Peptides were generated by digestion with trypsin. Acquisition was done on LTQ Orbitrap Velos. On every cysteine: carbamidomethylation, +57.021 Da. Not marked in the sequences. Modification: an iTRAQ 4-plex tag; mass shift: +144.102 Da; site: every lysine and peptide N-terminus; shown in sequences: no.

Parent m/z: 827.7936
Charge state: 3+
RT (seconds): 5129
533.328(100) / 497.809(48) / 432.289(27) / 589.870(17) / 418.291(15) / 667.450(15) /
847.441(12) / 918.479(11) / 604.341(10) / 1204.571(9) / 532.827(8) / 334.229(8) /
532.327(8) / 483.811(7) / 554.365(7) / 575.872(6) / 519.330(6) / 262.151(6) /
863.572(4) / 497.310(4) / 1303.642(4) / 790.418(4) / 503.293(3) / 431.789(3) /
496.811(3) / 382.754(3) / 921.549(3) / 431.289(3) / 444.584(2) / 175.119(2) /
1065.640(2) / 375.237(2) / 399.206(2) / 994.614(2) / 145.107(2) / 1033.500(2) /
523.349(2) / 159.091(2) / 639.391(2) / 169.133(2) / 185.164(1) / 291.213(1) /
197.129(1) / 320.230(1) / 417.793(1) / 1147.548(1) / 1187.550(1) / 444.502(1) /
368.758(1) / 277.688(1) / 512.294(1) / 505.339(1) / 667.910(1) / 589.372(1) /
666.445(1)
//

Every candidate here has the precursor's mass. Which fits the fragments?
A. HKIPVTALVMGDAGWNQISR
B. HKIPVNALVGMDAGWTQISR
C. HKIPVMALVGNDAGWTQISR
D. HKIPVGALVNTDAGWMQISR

Candidate C, HKIPVMALVGNDAGWTQISR.

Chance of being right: 0.99
Annotation:
imm W	159.091
int. PV-CO	169.133
y1	175.119
int. PV	197.129
y2	262.151
b2^2	277.688
b3^2	334.229
y3	375.237
b4^2	382.754
int. PVMA	399.206
b5^2	432.289
b6^2	497.809
y4	503.293
b7^2	533.328
b2	554.365
b8^2	589.870
y5	604.341
b3	667.450
b10^2	667.910
y6	790.418
y7	847.441
b5	863.572
y8	918.479
b6	994.614
y9	1033.500
b7	1065.640
y10	1147.548
y11-NH3	1187.550
y11	1204.571
y12	1303.642